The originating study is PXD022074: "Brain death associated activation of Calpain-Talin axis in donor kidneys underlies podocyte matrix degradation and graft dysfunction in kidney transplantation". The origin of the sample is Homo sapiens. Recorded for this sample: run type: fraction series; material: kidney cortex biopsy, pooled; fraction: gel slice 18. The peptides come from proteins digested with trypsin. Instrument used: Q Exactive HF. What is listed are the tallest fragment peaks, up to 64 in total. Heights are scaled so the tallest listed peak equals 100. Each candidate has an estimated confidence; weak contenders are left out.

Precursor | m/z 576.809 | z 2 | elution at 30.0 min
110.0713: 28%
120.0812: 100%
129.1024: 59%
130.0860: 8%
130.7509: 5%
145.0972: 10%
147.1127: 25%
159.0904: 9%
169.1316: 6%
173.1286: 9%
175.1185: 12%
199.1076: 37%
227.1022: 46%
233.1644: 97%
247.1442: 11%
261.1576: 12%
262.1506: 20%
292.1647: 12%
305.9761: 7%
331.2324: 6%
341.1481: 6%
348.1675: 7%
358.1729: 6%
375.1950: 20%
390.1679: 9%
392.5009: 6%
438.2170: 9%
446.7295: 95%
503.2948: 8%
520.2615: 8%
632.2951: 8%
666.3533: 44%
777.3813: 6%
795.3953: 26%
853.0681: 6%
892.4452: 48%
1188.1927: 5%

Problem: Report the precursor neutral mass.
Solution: 1151.603 Da, the result of (m/z minus 1.00728) times 2.

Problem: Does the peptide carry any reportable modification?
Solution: Negative.

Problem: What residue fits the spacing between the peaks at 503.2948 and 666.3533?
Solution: The interval measures 163.0585 and matches tyrosine (Y), residue mass 163.0633.

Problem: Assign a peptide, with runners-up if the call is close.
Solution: LFPEYKNNK (confidence 99%)

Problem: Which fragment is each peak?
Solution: 147.1127 is y1 | 375.1950 is y3 | 503.2948 is y4 | 666.3533 is y5 | 795.3953 is y6 | 520.2615 is y8++ | 261.1576 is b2 | 892.4452 is b7 | 446.7295 is b7++ | 129.1024 is y1-H2O | 130.0860 is y1-NH3 | 358.1729 is y3-NH3 | 777.3813 is y6-H2O | 632.2951 is b5-H2O | 438.2170 is b7-NH3++ | 233.1644 is a2 | 199.1076 is internal PE-CO | 227.1022 is internal PE | 292.1647 is internal YK | 120.0812 is F immonium

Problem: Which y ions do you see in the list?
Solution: y1, y3, y4, y5, y6 and y8.